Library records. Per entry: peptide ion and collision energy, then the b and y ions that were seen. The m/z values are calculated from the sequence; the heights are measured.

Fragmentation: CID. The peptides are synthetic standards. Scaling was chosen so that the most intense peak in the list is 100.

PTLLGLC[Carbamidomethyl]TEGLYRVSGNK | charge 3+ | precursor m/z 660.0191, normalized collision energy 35
199.108	2	b2
312.192	8	b3
425.276	6	b4
482.297	2	b5
497.277	5	y9++
595.381	3	b6
612.323	2	y11++
692.338	7	y12++
737.890	1	b13++
748.880	13	y13++
777.391	100	y14++
787.424	1	b14++
823.442	1	y7
833.933	59	y15++
890.475	77	y16++
916.472	2	b17++
940.999	28	y17++
993.548	2	y9

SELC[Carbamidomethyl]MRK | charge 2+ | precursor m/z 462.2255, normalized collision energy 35
147.113	6	y1
217.082	30	b2
297.646	4	y4++
303.214	5	y2
330.166	7	b3
354.188	100	y5++
389.173	8	b6++
418.710	13	y6++
434.254	26	y3
490.197	1	b4
594.285	51	y4
621.237	8	b5
707.369	50	y5
777.338	16	b6

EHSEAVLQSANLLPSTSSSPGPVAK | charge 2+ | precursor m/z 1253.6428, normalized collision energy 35
414.271	1	y4
554.221	1	b5
568.345	8	y6
653.289	6	b6
655.377	2	y7
727.896	1	y15++
742.409	3	y8
766.373	4	b7
829.441	3	y9
894.432	8	b8
927.502	1	y19++
930.489	1	y10
969.974	3	b19++
981.464	4	b9
1012.555	1	y21++
1017.521	5	y11
1052.501	4	b10
1114.574	100	y12
1120.592	1	y23++
1166.544	6	b11
1180.590	3	b24++
1189.122	16	y24++
1227.658	31	y13
1279.628	17	b12
1340.742	8	y14
1392.712	66	b13
1454.785	11	y15
1489.765	1	b14
1525.822	7	y16
1612.854	16	y17
1740.913	5	y18
1853.997	9	y19
1938.940	4	b19
1953.065	3	y20

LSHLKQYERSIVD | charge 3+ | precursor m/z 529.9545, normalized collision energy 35
201.123	2	b2
233.113	5	y2
295.169	5	y5++
338.182	4	b3
354.214	1	b6++
433.229	2	y4
435.745	4	b7++
441.222	4	y7++
451.266	9	b4
500.267	54	b8++
505.251	37	y8++
569.299	10	y9++
578.317	11	b9++
579.361	7	b5
589.330	5	y5
621.833	5	b10++
625.841	16	y10++
678.375	100	b11++
694.370	33	y11++
718.373	3	y6
727.909	66	b12++
737.886	9	y12++
881.436	3	y7

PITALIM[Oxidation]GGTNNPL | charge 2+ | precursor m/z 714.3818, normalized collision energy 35
229.155	33	y2
312.192	7	b3
343.198	7	y3
383.229	11	b4
457.241	6	y4
496.313	33	b5
558.288	9	y5
609.397	91	b6
615.310	11	y6
672.331	57	y7
756.432	61	b7
813.454	7	b8
819.367	100	y8
870.475	13	b9
932.451	31	y9
971.523	9	b10
1045.535	11	y10
1085.566	15	b11
1116.572	7	y11
1199.609	80	b12

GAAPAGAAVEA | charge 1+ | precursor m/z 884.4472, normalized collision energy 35
318.166	2	y3
368.193	4	b5
425.214	5	b6
496.251	7	b7
517.262	2	y6
567.289	18	b8
588.299	4	y7
666.357	88	b9
685.352	45	y8
756.389	38	y9
795.400	100	b10

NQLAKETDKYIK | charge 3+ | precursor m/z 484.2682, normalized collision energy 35
243.109	11	b2
276.181	3	y4++
356.193	7	b3
384.219	12	y6++
393.211	2	b7++
423.260	9	y3
427.230	3	b4
448.740	14	y7++
450.725	2	b8++
512.787	7	y8++
514.772	1	b9++
548.306	29	y9++
551.355	6	y4
555.325	3	b5
596.304	13	b10++
604.848	100	y10++
652.846	13	b11++
666.382	3	y5
668.877	6	y11++
684.367	3	b6
767.430	2	y6
896.472	2	y7
900.442	1	b8

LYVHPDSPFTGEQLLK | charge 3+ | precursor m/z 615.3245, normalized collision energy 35
260.197	6	y2
277.155	16	b2
344.205	4	y6++
373.281	5	y3
376.223	3	b3
394.729	52	y7++
406.701	3	b7++
455.227	34	b8++
501.340	8	y4
513.282	29	b4
516.790	19	y9++
528.761	61	b9++
560.306	4	y10++
579.285	80	b10++
607.796	5	b11++
610.335	18	b5
630.382	22	y5
666.346	28	y12++
672.317	4	b12++
687.404	100	y6
725.362	16	b6
734.875	5	y13++
736.346	11	b13++
784.409	86	y14++
788.451	86	y7
792.888	41	b14++
812.394	25	b7
849.430	80	b15++
865.941	10	y15++
935.520	11	y8
1056.515	25	b9
1157.563	3	b10

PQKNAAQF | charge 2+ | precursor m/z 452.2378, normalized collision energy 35
166.086	39	y1
226.119	52	b2
234.632	27	b4++
270.150	2	b5++
294.145	39	y2
305.669	11	b6++
339.682	5	y6++
354.214	26	b3
365.182	18	y3
369.698	100	b7++
403.711	13	y7++
436.219	13	y4
468.257	11	b4
539.294	25	b5
550.262	7	y5
610.331	82	b6
678.357	98	y6
738.389	27	b7
806.416	19	y7

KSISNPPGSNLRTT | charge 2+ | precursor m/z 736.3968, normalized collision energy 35
329.218	1	b3
377.214	1	y3
416.250	2	b4
471.754	8	y9++
490.298	1	y4
530.293	7	b5
604.341	2	y5
626.344	5	b12++
627.346	5	b6
672.349	2	y13++
676.868	7	b13++
691.373	2	y6
748.395	3	y7
845.448	21	y8
942.500	100	y9
1056.543	11	y10
1143.575	12	y11
1256.659	4	y12
1343.691	7	y13

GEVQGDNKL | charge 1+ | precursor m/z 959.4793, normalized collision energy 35
286.140	3	b3
374.240	31	y3
414.198	4	b4
471.220	4	b5
489.267	5	y4
546.288	39	y5
586.247	19	b6
674.347	12	y6
700.290	21	b7
773.415	100	y7
828.385	20	b8
902.458	2	y8

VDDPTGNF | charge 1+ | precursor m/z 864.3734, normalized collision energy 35
528.230	7	b5
535.251	52	y5
585.251	15	b6
650.278	31	y6
699.294	100	b7
765.305	1	y7

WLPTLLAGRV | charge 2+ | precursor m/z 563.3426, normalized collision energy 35
300.171	26	b2
331.209	8	y3
397.223	1	b3
402.246	7	y4
413.761	56	y8++
470.303	2	y9++
498.271	2	b4
504.803	25	b9++
515.330	10	y5
611.355	7	b5
628.414	2	y6
724.439	5	b6
729.462	2	y7
795.476	6	b7
826.515	100	y8
852.498	1	b8